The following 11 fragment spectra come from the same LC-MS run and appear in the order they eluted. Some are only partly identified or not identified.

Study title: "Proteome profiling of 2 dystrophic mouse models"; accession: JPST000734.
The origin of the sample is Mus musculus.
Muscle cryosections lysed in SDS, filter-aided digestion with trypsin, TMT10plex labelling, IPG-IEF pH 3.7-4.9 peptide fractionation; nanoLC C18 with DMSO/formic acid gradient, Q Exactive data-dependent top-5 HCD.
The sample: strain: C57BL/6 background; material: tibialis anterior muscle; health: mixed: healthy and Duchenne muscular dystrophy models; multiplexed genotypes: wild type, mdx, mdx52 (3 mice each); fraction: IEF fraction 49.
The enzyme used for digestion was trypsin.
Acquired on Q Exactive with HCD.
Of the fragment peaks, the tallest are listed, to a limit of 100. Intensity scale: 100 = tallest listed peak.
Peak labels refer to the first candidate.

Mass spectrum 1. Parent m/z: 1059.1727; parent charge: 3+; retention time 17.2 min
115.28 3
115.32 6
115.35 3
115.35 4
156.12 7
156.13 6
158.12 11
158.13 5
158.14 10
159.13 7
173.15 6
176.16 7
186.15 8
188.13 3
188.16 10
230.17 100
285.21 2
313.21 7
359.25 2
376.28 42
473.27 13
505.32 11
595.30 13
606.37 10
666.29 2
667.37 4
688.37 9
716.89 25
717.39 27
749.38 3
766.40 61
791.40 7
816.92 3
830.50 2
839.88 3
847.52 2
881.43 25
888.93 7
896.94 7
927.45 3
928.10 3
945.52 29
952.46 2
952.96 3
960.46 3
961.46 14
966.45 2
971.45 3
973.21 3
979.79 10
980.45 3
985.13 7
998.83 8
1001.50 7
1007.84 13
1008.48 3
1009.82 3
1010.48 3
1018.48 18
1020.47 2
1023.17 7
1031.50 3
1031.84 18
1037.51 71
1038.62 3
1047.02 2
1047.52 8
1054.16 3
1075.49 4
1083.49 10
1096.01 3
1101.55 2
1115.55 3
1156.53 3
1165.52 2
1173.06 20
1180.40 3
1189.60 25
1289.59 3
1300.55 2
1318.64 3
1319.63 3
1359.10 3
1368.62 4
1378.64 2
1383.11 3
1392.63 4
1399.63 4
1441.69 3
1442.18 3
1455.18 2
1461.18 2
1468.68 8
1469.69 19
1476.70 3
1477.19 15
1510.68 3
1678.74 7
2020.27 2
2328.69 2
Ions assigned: cleaved tag at 230.17, y1-NH3 at 359.25, y1 at 376.28, y2 at 505.32, y3 at 606.37, internal GK[TMT6plex]HD at 667.37, y7^2 at 688.37, y8^2 at 716.89, y8^2+i at 717.39, y4-NH3 at 749.38, y4 at 766.40, y10^2 at 816.92, b3-CH4SO at 830.50, y5 at 881.43, y11^2 at 896.94, b4-CH4SO at 945.52, y12-H2O^2 at 952.46, y12-NH3^2 at 952.96, y12^2 at 961.46, y6 at 1018.48, p-CH4SO^3 at 1037.51, y14^2 at 1083.49, b6-CH4SO at 1189.60, y16^2 at 1319.63, b10-CH4SO at 1678.74
Assignment: [TMT6plex]-M[Oxidation]C[Carbamidomethyl]K[TMT6plex]DEDEC[Carbamidomethyl]AEGK[TMT6plex]HDC[Carbamidomethyl]TEK[TMT6plex] selected as M+1 [firm, 99%]

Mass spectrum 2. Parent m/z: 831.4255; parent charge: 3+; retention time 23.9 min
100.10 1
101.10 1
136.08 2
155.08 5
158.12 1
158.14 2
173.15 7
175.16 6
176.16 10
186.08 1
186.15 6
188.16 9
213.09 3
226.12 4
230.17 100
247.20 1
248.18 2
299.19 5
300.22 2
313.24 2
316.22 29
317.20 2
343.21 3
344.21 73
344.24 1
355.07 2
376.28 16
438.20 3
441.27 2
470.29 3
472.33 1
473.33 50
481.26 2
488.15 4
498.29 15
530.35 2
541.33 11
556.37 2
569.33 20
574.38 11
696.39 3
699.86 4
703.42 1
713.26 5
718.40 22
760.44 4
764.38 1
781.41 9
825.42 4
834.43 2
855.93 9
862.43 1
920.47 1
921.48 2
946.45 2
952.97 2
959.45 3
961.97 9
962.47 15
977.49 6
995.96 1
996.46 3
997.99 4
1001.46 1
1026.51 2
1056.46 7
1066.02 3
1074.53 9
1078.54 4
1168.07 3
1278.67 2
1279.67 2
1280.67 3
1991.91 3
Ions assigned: internal PG at 155.08, internal PN[Deamidated] at 213.09, internal PGA at 226.12, cleaved tag at 230.17, a1 at 316.22, y4-H2O^2 at 343.21, b1 at 344.21, y1 at 376.28, internal PGAPN[Deamidated] at 438.20, b2 at 441.27, a3 at 470.29, y2 at 473.33, b3-NH3 at 481.26, internal PN[Deamidated]C[Carbamidomethyl]D at 488.15, b3 at 498.29, a4 at 541.33, y3-H2O at 556.37, b4 at 569.33, y3 at 574.38, y4 at 703.42, y9^2 at 718.40, y5 at 760.44, b6-NH3 at 764.38, b6 at 781.41, p-NH3^3 at 825.42, y11^2 at 855.93, y6 at 920.47, y6+i at 921.48, internal PN[Deamidated]C[Carbamidomethyl]DK[TMT6plex]T at 946.45, y13-H2O^2 at 952.97, b14^2 at 959.45, y13^2 at 961.97, y13^2+i at 962.47, y7 at 977.49, b15-NH3^2 at 1001.46, b8 at 1056.46, y16-NH3^2 at 1066.02, y16^2 at 1074.53, y8 at 1078.54
Assignment: [TMT6plex]-NPGAPN[Deamidated]C[Carbamidomethyl]DK[TMT6plex]TGC[Carbamidomethyl]GETPK[TMT6plex] selected as M+1 [good, 90%]

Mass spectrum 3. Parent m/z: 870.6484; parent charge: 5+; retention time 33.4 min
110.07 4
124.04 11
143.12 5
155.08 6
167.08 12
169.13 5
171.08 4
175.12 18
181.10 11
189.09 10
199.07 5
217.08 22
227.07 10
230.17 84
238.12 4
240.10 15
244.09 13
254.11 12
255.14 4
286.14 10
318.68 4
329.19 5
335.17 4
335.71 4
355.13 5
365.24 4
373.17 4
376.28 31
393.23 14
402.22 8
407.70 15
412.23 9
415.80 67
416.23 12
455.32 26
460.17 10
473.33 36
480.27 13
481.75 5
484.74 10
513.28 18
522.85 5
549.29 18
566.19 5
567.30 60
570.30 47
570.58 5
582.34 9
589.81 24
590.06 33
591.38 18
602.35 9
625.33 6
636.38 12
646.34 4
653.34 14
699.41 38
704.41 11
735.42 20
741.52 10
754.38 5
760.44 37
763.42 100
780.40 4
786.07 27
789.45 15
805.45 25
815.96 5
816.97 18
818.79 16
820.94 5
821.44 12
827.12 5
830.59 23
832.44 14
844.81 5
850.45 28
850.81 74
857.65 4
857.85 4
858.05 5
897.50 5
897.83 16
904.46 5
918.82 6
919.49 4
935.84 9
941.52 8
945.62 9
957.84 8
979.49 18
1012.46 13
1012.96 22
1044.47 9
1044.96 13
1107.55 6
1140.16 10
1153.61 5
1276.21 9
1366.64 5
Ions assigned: imm(H) at 110.07, internal SE-CO at 189.09, internal SE-H2O at 199.07, internal SE at 217.08, cleaved tag at 230.17, internal QD at 244.09, internal GLD at 286.14, a1 at 365.24, internal DSGL at 373.17, y1 at 376.28, b1 at 393.23, y3^2 at 415.80, y2-H2O at 455.32, internal SEQD at 460.17, y2 at 473.33, b2 at 480.27, y5^2 at 522.85, b3-H2O at 549.29, b3 at 567.30, y6^2 at 591.38, b4-H2O at 646.34, y8^2 at 699.41, y13^3 at 704.41, a5 at 735.42, y15^3 at 760.44, b5 at 763.42, y16^3 at 789.45, y10^2 at 805.45, y3 at 830.59, b6-H2O at 832.44, b6 at 850.45, y18^3 at 850.81, y20^3 at 918.82, y4 at 945.62, b7 at 979.49, b8 at 1107.55, y15^2 at 1140.16, b11 at 1366.64
Assignment: [TMT6plex]-YSSPVSEQDSGLDGM[Oxidation]PSSPASGK[TMT6plex]PDSEHVDK[TMT6plex]PK[TMT6plex] selected as M+1 [fair, 80%]; [TMT6plex]-YSSPVSEQDSGLDGMP[Oxidation]SSPASGK[TMT6plex]PDSEHVDK[TMT6plex]PK[TMT6plex] selected as M+1 [speculative, 15%]

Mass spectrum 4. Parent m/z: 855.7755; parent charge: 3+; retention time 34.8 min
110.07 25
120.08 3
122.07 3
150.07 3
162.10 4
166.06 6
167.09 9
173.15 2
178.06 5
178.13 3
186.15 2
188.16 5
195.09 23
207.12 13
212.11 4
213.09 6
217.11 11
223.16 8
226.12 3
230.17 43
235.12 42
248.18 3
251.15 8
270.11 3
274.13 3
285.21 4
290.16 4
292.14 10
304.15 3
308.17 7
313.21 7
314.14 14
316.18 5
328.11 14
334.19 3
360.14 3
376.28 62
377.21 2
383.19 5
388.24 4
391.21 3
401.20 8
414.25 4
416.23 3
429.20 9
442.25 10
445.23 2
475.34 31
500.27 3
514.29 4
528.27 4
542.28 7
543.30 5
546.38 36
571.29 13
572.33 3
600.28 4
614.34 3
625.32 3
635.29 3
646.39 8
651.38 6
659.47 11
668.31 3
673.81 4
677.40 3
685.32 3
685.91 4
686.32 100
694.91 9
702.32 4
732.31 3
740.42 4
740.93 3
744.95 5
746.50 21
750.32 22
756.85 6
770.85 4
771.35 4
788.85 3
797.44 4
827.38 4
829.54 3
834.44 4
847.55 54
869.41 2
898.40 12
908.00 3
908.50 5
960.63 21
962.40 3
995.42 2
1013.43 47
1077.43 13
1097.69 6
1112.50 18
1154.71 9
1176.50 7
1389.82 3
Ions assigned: imm(H) at 110.07, cleaved tag at 230.17, internal PHG at 292.14, internal GHI at 308.17, internal DPD at 328.11, internal VPH at 334.19, y1 at 376.28, b1 at 377.21, internal VPHG at 391.21, internal PHGH at 429.20, b2-CH4SO at 442.25, internal HGHI at 445.23, y2 at 475.34, internal PHGHI at 542.28, y3 at 546.38, b3-CH4SO at 571.29, b3 at 635.29, y10^2 at 646.39, y4 at 659.47, y11-H2O^2 at 685.91, b4-CH4SO at 686.32, y11^2 at 694.91, b4-H2O at 732.31, y5 at 746.50, b4 at 750.32, y6-H2O at 829.54, y6 at 847.55, b6-CH4SO at 898.40, y15^2 at 908.00, y15^2+i at 908.50, y7 at 960.63, b6 at 962.40, b7-CH4SO at 1013.43, b7 at 1077.43, y8 at 1097.69, b8-CH4SO at 1112.50, y9 at 1154.71, b8 at 1176.50
Assignment: [TMT6plex]-M[Oxidation]EEDPDDVPHGHITSLAVK[TMT6plex] selected as M+1 [firm, 99%]

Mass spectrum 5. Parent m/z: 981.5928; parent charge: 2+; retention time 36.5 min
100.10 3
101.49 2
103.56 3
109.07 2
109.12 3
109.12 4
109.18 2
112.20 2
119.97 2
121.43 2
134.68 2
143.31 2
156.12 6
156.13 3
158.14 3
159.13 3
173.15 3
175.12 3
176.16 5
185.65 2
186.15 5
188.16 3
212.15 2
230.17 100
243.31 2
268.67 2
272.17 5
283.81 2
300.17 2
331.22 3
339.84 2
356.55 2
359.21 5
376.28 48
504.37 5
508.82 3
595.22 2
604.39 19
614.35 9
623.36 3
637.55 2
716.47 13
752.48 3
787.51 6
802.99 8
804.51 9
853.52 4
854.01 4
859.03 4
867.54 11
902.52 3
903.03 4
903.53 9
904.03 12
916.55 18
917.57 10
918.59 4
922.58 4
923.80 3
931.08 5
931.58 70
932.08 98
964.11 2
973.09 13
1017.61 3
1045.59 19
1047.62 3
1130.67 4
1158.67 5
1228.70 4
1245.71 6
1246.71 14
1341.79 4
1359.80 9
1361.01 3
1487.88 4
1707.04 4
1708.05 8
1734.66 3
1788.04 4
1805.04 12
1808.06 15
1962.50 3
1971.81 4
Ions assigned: cleaved tag at 230.17, a1 at 331.22, b1 at 359.21, y1 at 376.28, y2 at 604.39, b7-H2O^2 at 614.35, b7^2 at 623.36, b2 at 716.47, b3 at 787.51, y4 at 804.51, b4 at 916.55, b5 at 1045.59, b6 at 1158.67, b7 at 1245.71, y8 at 1246.71
Assignment: [TMT6plex]-EK[TMT6plex]AEELSLK[Succinyl]K[TMT6plex] [good, 90%]

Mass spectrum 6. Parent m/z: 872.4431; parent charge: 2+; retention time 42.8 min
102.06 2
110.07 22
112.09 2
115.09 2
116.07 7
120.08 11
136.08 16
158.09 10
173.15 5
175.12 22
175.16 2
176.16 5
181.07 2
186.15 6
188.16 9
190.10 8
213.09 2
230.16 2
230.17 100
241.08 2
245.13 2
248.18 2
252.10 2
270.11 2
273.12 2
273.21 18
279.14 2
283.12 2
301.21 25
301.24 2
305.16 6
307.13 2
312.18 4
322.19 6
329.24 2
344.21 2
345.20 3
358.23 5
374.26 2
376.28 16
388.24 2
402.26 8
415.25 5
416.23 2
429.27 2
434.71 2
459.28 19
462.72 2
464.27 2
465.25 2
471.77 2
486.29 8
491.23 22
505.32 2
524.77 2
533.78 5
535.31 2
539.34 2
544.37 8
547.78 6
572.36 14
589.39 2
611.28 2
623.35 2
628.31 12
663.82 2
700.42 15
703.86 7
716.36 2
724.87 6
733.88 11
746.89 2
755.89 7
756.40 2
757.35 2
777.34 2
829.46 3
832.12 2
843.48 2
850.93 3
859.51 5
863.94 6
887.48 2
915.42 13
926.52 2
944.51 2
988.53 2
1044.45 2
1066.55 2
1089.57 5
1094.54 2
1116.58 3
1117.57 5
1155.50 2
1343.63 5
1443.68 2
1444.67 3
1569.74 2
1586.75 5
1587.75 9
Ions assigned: imm(E) at 102.06, imm(R-NH3) at 112.09, imm(F) at 120.08, imm(Y) at 136.08, y1-NH3 at 158.09, y1 at 175.12, cleaved tag at 230.17, a1 at 273.21, b1 at 301.21, y2-NH3 at 305.16, y2 at 322.19, a2 at 374.26, b2 at 402.26, b3 at 459.28, y3 at 465.25, a4 at 544.37, b4 at 572.36, y4-NH3 at 611.28, y4 at 628.31, b5 at 700.42, y5 at 757.35, b6 at 829.46, p-NH3^2 at 863.94, y7 at 915.42, b9 at 1116.58, y9-NH3 at 1155.50, y12 at 1443.68, y12+i at 1444.67
Assignment: [TMT6plex]-ATGLQEGTEYE[Methyl]FR [good, 90%]

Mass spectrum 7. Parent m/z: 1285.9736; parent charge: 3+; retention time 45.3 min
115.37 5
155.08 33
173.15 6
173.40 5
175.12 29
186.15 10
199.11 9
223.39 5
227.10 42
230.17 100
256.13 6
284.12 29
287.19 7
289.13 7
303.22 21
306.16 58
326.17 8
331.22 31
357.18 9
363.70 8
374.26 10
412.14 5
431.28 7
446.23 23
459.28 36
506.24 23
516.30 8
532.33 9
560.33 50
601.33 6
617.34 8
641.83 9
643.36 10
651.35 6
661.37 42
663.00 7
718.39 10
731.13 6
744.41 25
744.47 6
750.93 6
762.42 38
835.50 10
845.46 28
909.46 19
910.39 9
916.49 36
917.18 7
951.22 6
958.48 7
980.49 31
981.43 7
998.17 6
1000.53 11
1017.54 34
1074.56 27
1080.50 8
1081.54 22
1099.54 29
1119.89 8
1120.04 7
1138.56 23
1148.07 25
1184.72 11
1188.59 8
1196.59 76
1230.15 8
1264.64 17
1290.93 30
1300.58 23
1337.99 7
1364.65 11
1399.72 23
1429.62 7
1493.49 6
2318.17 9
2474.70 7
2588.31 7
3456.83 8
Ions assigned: internal GP at 155.08, y1 at 175.12, internal PE-CO at 199.11, internal PE at 227.10, cleaved tag at 230.17, internal TGP at 256.13, internal GPE at 284.12, y2-NH3 at 289.13, a1 at 303.22, y2 at 306.16, internal PEV at 326.17, b1 at 331.22, a2 at 431.28, b2 at 459.28, y4 at 506.24, a3 at 532.33, b3 at 560.33, b4-H2O at 643.36, b4 at 661.37, b5-H2O at 744.41, b5 at 762.42, internal PPPWK[TMT6plex] at 835.50, b6-CH4SO at 845.46, b6 at 909.46, y8 at 910.39, b7-CH4SO at 916.49, b7 at 980.49, y9 at 981.43, b8-CH4SO at 1017.54, b9-CH4SO at 1074.56, y10 at 1080.50, b8 at 1081.54, y17^2 at 1099.54, b9 at 1138.56, y18^2 at 1148.07, y19^2 at 1196.59, y12 at 1300.58, b11 at 1364.65, b12-CH4SO at 1399.72, y13 at 1429.62
Assignment: [TMT6plex]-TQTTTM[Oxidation]ATGPEVPPPWK[TMT6plex]QEGYVASSTEAEMR selected as M+1 [firm, 99%]

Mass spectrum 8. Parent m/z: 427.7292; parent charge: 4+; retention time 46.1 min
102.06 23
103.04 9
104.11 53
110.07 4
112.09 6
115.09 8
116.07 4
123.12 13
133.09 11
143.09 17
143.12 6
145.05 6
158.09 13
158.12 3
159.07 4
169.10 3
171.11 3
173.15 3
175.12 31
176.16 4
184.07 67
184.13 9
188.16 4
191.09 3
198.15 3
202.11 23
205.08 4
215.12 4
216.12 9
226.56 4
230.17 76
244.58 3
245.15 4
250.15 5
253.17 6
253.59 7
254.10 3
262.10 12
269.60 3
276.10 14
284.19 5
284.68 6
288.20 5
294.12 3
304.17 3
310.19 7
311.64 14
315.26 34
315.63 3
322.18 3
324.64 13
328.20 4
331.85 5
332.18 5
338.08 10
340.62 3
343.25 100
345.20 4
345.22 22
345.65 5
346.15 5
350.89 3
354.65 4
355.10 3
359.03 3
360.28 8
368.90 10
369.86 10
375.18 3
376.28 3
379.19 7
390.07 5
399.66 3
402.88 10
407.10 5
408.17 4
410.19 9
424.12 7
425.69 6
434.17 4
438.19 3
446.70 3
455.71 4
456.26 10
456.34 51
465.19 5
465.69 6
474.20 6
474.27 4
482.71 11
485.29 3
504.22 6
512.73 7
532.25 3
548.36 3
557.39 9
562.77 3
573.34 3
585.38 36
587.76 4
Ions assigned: no assignments
Assignment: no peptide assigned

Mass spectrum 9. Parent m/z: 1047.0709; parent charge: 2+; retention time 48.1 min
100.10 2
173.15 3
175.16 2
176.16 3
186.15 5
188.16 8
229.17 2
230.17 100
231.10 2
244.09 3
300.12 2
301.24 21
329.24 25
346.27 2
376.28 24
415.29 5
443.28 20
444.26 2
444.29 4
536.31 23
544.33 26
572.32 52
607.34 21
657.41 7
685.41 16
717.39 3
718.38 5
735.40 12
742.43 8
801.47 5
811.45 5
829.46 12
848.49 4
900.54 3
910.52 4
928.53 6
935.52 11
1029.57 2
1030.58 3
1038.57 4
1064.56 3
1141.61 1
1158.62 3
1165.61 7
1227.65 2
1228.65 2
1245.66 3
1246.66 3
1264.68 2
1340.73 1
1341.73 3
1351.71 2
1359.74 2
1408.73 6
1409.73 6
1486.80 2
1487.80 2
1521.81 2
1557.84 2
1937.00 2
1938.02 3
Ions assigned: cleaved tag at 230.17, internal TE at 231.10, internal NQ[Deamidated] at 244.09, a1 at 301.24, b1 at 329.24, y1 at 376.28, a2 at 415.29, b2 at 443.28, y2 at 536.31, a3 at 544.33, b3 at 572.32, y3 at 607.34, a4 at 657.41, b4 at 685.41, y4-NH3 at 718.38, y4 at 735.40, b5 at 742.43, a6 at 801.47, b6-H2O at 811.45, b6 at 829.46, y5 at 848.49, a7 at 900.54, b7-H2O at 910.52, b7 at 928.53, y6 at 935.52, b8 at 1029.57, y7 at 1064.56, b9 at 1158.62, y8 at 1165.61, b10-H2O at 1227.65, b10-H2O+i at 1228.65, b10 at 1245.66, b10+i at 1246.66, y9 at 1264.68, b11-H2O at 1340.73, y10 at 1351.71, y11 at 1408.73, y11+i at 1409.73, b12 at 1486.80, b12+i at 1487.80, y12 at 1521.81, b13 at 1557.84
Assignment: [TMT6plex]-VNQ[Deamidated]IGSVTESIQAC[Carbamidomethyl]K[TMT6plex] [fair, 65%]; [TMT6plex]-VNQ[Deamidated]IGSVTESLQAC[Carbamidomethyl]K[TMT6plex] [speculative, 25%]; [TMT6plex]-VN[Deamidated]QIGSVTESLQAC[Carbamidomethyl]K[TMT6plex] [speculative, 5%]

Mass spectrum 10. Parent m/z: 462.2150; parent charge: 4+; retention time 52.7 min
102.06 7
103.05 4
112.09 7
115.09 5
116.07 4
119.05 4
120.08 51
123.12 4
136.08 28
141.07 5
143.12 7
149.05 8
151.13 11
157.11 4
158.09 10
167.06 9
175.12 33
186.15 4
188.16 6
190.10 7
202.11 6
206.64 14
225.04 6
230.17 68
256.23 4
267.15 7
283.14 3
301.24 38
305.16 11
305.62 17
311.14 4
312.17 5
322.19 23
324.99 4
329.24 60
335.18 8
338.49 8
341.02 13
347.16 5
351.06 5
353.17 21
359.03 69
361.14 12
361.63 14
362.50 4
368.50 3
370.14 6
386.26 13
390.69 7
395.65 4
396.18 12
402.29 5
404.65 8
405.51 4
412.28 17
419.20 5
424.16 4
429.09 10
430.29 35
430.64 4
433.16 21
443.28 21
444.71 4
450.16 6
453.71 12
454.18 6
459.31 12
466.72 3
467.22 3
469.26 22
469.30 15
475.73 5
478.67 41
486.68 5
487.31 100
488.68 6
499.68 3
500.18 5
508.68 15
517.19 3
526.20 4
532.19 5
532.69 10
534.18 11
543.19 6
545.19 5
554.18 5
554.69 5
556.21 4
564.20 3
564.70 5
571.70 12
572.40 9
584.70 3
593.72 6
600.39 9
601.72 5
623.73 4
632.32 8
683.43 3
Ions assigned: imm(E) at 102.06, imm(R-NH3) at 112.09, imm(F) at 120.08, imm(Y) at 136.08, y1-H2O at 157.11, y1-NH3 at 158.09, y1 at 175.12, cleaved tag at 230.17, internal YF-CO at 283.14, a1 at 301.24, y2-NH3 at 305.16, internal YF at 311.14, y2 at 322.19, b1 at 329.24, a2 at 402.29, b2-H2O at 412.28, b2 at 430.29, a3 at 459.31, y3 at 469.26, b3-H2O at 469.30, b3 at 487.31, y7-H2O^2 at 499.68, y7^2 at 508.68, y8-H2O^2 at 564.20, a4 at 572.40, b4 at 600.39, y9^2 at 623.73, y4 at 632.32, b5-H2O at 683.43
Assignment: [TMT6plex]-VTGLTEGC[Carbamidomethyl]EYFFR with a calcium ion in place of two protons (+37.947 Da) (unlocalised) [good, 90%]

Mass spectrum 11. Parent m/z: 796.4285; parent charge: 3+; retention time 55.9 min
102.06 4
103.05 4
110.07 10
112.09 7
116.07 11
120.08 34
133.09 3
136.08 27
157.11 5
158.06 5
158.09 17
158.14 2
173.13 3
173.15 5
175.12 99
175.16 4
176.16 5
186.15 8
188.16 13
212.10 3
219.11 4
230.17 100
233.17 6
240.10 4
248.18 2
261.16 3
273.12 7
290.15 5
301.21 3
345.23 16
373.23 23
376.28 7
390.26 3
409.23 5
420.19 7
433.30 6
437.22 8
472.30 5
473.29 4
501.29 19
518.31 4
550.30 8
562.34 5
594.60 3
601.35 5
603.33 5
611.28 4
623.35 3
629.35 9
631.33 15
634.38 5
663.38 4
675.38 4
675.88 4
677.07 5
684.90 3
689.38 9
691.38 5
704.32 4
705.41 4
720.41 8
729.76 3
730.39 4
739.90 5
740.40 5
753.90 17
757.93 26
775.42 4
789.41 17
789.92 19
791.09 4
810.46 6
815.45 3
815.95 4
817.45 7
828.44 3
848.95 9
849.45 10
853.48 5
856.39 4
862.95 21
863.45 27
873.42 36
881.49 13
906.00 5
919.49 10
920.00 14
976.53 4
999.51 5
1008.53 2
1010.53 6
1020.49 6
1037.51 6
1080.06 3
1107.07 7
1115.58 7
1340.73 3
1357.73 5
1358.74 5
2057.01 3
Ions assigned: imm(E) at 102.06, imm(R-NH3) at 112.09, imm(F) at 120.08, y1-H2O at 157.11, y1-NH3 at 158.09, y1 at 175.12, y3^2 at 219.11, cleaved tag at 230.17, internal FL-CO at 233.17, internal FL at 261.16, y2-NH3 at 273.12, y2 at 290.15, a1 at 345.23, b1 at 373.23, y3-NH3 at 420.19, y3 at 437.22, a2 at 473.29, b2 at 501.29, y4 at 550.30, a3 at 601.35, b3 at 629.35, internal FK[TMT6plex]E at 634.38, y5 at 663.38, y9-NH3^2 at 675.88, b7^2 at 689.38, internal FK[TMT6plex]EA at 705.41, b8^2 at 753.90, y10^2 at 757.93, b9^2 at 789.41, b9^2+i at 789.92, y6 at 810.46, y11^2 at 815.45, y11^2+i at 815.95, b5-NH3 at 856.39, b10^2 at 862.95, b10^2+i at 863.45, b5 at 873.42, y7 at 881.49, b11^2 at 919.49, b11^2+i at 920.00, y14-NH3^2 at 999.51, y8 at 1010.53, b6 at 1020.49
Assignment: [TMT6plex]-E[Methyl]QQEDFK[TMT6plex]EAFLLFDR [good, 90%]